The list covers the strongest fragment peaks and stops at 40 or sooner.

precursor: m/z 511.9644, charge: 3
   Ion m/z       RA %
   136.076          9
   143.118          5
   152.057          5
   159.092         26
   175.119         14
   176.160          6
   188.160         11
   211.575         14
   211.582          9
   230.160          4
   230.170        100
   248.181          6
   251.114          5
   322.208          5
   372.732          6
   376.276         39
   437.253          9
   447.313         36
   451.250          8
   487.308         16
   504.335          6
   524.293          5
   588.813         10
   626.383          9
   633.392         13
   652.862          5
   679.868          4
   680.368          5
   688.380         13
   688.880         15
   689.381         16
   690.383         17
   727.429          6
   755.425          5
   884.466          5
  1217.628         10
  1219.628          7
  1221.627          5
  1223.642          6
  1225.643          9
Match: (+229.16)-KEREEWAK(+229.16)
Conf.: probable
Not ruled out: n/a
Molecular formula: C63[13C]8H114N16[15N]2O19
Monoisotopic mass: 1532.8717 Da
Error: -0.2 ppm
Matched intensity: 55%
Cleavages seen: 6 of 7
Protein match: Cytochrome b-c1 complex subunit 7 (Uqcrb, Q9D855)
Observed mass: 1532.871 Da
Stretches of unproven order: none
Ions assigned:
  159.092 Imm-W
  230.170 tag ion
  322.208 b3++
  376.276 y1+
  447.313 y2+
  451.250 b5++
  487.308 b2+
  524.293 y6++
  588.813 y7++
  626.383 b3-NH3+
  633.392 y3+
  755.425 b4-NH3+
  884.466 b5-NH3+

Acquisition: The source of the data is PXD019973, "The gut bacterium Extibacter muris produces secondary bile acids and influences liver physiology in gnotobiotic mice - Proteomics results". The specimen is from Mus musculus. Conditions of this sample: material: liver. Peptides were generated by digestion with trypsin. The instrument in this experiment was Q Exactive HF.